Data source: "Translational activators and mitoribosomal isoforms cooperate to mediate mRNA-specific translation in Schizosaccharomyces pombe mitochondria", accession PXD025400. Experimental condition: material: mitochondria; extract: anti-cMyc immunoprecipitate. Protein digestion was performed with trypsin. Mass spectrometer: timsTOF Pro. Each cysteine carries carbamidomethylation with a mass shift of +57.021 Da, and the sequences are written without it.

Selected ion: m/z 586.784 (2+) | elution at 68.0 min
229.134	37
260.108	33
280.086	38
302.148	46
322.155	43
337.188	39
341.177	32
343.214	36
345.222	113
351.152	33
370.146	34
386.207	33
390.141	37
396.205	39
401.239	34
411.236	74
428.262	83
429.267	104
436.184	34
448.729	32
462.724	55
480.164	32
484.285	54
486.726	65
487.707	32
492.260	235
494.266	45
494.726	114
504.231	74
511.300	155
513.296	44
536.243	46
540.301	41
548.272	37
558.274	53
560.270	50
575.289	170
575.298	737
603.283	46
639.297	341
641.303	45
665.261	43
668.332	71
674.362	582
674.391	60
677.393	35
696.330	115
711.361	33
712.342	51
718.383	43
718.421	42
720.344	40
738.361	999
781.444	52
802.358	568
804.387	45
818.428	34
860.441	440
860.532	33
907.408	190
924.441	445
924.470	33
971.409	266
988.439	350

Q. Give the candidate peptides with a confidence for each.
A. ALWYM(+15.99)M(+15.99)LGR - 99%

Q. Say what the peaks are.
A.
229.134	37 ?
260.108	33 ?
280.086	38 ?
302.148	46 ?
322.155	43 ?
337.188	39 ?
341.177	32 ?
343.214	36 a3
345.222	113 y3
351.152	33 ?
370.146	34 ?
386.207	33 ?
390.141	37 ?
396.205	39 ?
401.239	34 ?
411.236	74 ?
428.262	83 y4-CH4SO
429.267	104 ?
436.184	34 ?
448.729	32 ?
462.724	55 y7-CH4SO^2
480.164	32 ?
484.285	54 ?
486.726	65 ?
487.707	32 ?
492.260	235 y4
494.266	45 ?
494.726	114 y7^2
504.231	74 ?
511.300	155 ?
513.296	44 ?
536.243	46 ?
540.301	41 ?
548.272	37 ?
558.274	53 ?
560.270	50 ?
575.289	170 ?
575.298	737 y5-CH4SO
603.283	46 ?
639.297	341 y5
641.303	45 ?
665.261	43 ?
668.332	71 ?
674.362	582 ?
674.391	60 ?
677.393	35 ?
696.330	115 ?
711.361	33 ?
712.342	51 ?
718.383	43 ?
718.421	42 ?
720.344	40 ?
738.361	999 y6-CH4SO
781.444	52 ?
802.358	568 y6
804.387	45 ?
818.428	34 ?
860.441	440 ?
860.532	33 ?
907.408	190 ?
924.441	445 y7-CH4SO
924.470	33 ?
971.409	266 y7-NH3
988.439	350 y7

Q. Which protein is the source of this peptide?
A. Putative holocytochrome-c synthase (SPBC26H8.12, O74794), residues 292 to 300.

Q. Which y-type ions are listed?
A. y3, y4, y5, y6 and y7.